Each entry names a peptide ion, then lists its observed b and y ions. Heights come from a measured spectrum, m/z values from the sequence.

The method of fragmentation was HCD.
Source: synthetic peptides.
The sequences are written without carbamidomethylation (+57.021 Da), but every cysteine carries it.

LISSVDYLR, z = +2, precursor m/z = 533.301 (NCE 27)
839.426(100) (y7) / 227.175(19) (b2) /
752.394(9) (y6) / 566.293(7) (y4) /
665.362(5) (y5) / 952.510(5) (y8) /
451.266(4) (y3) / 314.207(2) (b3) /
175.119(1) (y1)

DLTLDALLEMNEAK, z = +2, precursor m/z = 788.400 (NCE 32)
330.166(100) (b3) / 834.403(88) (y7) /
1133.551(86) (y10) / 229.118(82) (b2) /
721.319(68) (y6) / 947.487(50) (y8) /
592.276(47) (y5) / 1018.524(46) (y9) /
461.235(35) (y4) / 1246.635(33) (y11) /
218.150(25) (y2) / 629.314(19) (b6) /
1347.682(14) (y12) / 347.193(13) (y3) /
147.113(12) (y1) / 558.277(11) (b5) /
742.398(11) (b7) / 443.250(5) (b4) /
1115.565(3) (b10)

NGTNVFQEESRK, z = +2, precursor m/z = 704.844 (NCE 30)
923.458(100) (y7) / 1136.569(35) (y9) /
1022.527(30) (y8) / 648.331(28) (y5) /
776.390(28) (y6) / 647.823(22) (y11^2) /
486.231(20) (b5) / 619.312(20) (y10^2) /
147.113(9) (y1) / 273.119(9) (b3) /
387.162(9) (b4) / 390.246(9) (y3) /
568.788(9) (y9^2) / 519.289(7) (y4) /
511.767(4) (y8^2)

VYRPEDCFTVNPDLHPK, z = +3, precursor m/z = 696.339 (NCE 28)
706.388(100) (y6) / 820.431(85) (y7) /
584.758(48) (b9^2) / 919.500(39) (y8) /
353.698(32) (y6^2) / 1168.509(28) (b9) /
244.166(25) (y2) / 1067.462(25) (b8) /
760.362(23) (b6) / 1020.547(19) (y9) /
460.700(18) (b7^2) / 494.309(18) (y4) /
534.234(17) (b8^2) / 419.240(15) (b3) /
410.719(14) (y7^2) / 1267.578(11) (b10) /
381.224(9) (y3) / 922.425(9) (b15^2) /
609.336(8) (y5) / 634.292(8) (b10^2) /
691.314(8) (b11^2) / 1381.620(6) (b11) /
645.336(5) (b5) / 263.139(4) (b2) /
664.327(4) (y11^2) / 460.253(3) (y8^2) /
912.939(3) (y15^2) / 994.470(3) (y16^2) /
1167.616(3) (y10) / 147.113(2) (y1) /
510.777(2) (y9^2)

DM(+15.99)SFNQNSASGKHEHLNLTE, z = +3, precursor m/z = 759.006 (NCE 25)
1006.975(100) (y18^2) / 889.924(49) (y16^2) /
263.070(41) (b2) / 963.459(27) (y17^2) /
249.108(19) (y2) / 1013.955(16) (b18^2) /
350.102(15) (b3) / 148.060(14) (y1) /
768.874(13) (y14^2) / 832.903(12) (y15^2) /
1064.479(9) (b19^2) / 957.413(6) (b17^2) /
900.392(5) (b16^2) / 589.302(4) (y10^2) /
992.480(4) (y8) / 611.213(3) (b5) /
476.235(2) (y4) / 668.336(2) (y12^2)

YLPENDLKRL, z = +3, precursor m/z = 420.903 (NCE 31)
492.777(100) (y8^2) / 758.452(88) (y6) /
887.495(70) (y7) / 416.298(35) (y3) /
529.382(26) (y4) / 132.102(21) (y1) /
265.195(20) (y4^2) / 644.409(19) (y5) /
288.203(16) (y2) / 444.251(16) (y7^2) /
277.155(13) (b2) / 379.730(9) (y6^2)

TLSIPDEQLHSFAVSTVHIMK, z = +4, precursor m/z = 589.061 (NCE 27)
646.996(100) (y17^3) / 969.991(42) (y17^2) /
215.139(25) (b2) / 302.171(9) (b3) /
815.444(9) (y7) / 684.691(6) (y18^3) /
921.464(5) (y16^2) / 278.153(3) (y2) /
528.296(3) (y4) / 728.412(3) (y6) /
863.951(3) (y15^2) / 914.513(3) (y8) /
985.550(3) (y9) / 147.113(2) (y1) /
408.226(2) (y7^2) / 627.365(2) (y5) /
1132.618(2) (y10) / 1219.650(2) (y11) /
391.237(1) (y3) / 415.255(1) (b4) /
457.760(1) (y8^2) / 610.329(1) (y11^2) /
678.858(1) (y12^2)

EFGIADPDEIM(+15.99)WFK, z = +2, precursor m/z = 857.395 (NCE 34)
1081.502(100) (y8) / 334.140(73) (b3) /
480.261(44) (y3) / 1267.566(36) (y10) /
627.296(33) (y4) / 277.118(32) (b2) /
1196.529(27) (y9) / 294.181(23) (y2) /
541.255(21) (y8^2) / 740.380(15) (y5) /
147.113(14) (y1) / 869.423(12) (y6) /
984.450(11) (y7) / 447.224(8) (b4) /
1437.672(8) (y12) / 974.410(3) (b9)

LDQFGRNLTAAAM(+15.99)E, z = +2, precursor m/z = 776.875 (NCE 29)
295.096(100) (y2) / 1187.617(77) (b11) /
1258.654(64) (b12) / 366.133(47) (y3) /
1116.580(45) (b10) / 1045.542(27) (b9) /
594.312(22) (b11^2) / 944.495(21) (b8) /
558.793(19) (b10^2) / 437.170(17) (y4) /
1049.504(13) (y10) / 508.207(11) (y5) /
629.831(11) (b12^2) / 831.411(11) (b7) /
229.118(8) (b2) / 357.177(8) (b3) /
523.275(7) (b9^2) / 717.368(7) (b6) /
609.255(6) (y6) / 1196.573(6) (y11) /
722.339(4) (y7)

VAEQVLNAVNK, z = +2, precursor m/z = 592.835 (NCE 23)
658.388(100) (y6) / 757.457(52) (y7) /
545.304(49) (y5) / 885.515(45) (y8) /
507.783(43) (y9^2) / 171.113(41) (b2) /
1014.558(37) (y9) / 428.214(36) (b4) /
527.282(35) (b5) / 261.156(34) (y2) /
300.155(23) (b3) / 431.261(18) (y4) /
640.366(16) (b6) / 360.224(14) (y3) /
543.301(14) (y10^2) / 1085.595(14) (y10) /
924.515(10) (b9) / 147.113(9) (y1) /
825.446(9) (b8) / 443.261(8) (y8^2) /
754.409(7) (b7) / 1038.558(4) (b10)

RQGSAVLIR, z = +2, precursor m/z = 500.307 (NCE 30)
175.119(100) (y1) / 712.410(57) (b7) /
825.494(48) (b8) / 843.505(43) (y8) /
599.326(38) (b6) / 715.446(18) (y7) /
356.709(6) (b7^2) / 413.251(6) (b8^2) /
401.287(5) (y3) / 288.203(4) (y2) /
658.425(3) (y6) / 285.167(2) (b2) /
422.256(2) (y8^2) / 429.220(2) (b4)

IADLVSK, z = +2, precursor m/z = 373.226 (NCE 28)
632.361(100) (y6) / 561.324(50) (y5) /
234.145(37) (y2) / 300.155(23) (b3) /
185.128(17) (b2) / 446.297(16) (y4) /
333.213(14) (y3) / 147.113(5) (y1)

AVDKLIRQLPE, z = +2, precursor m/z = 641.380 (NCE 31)
245.113(100) (y2) / 1037.647(49) (b9) /
868.525(31) (y7) / 755.441(25) (y6) /
519.327(19) (b9^2) / 642.357(18) (y5) /
556.327(16) (y9^2) / 171.113(14) (b2) /
1111.647(14) (y9) / 527.319(11) (b5) /
498.814(10) (y8^2) / 462.785(9) (b8^2) /
924.562(8) (b8) / 286.140(6) (b3) /
567.853(6) (b10^2) / 996.620(6) (y8) /
414.235(5) (b4) / 358.197(4) (y3) /
605.861(4) (y10^2) / 640.403(4) (b6) /
796.504(4) (b7) / 148.060(2) (y1) /
486.256(1) (y4)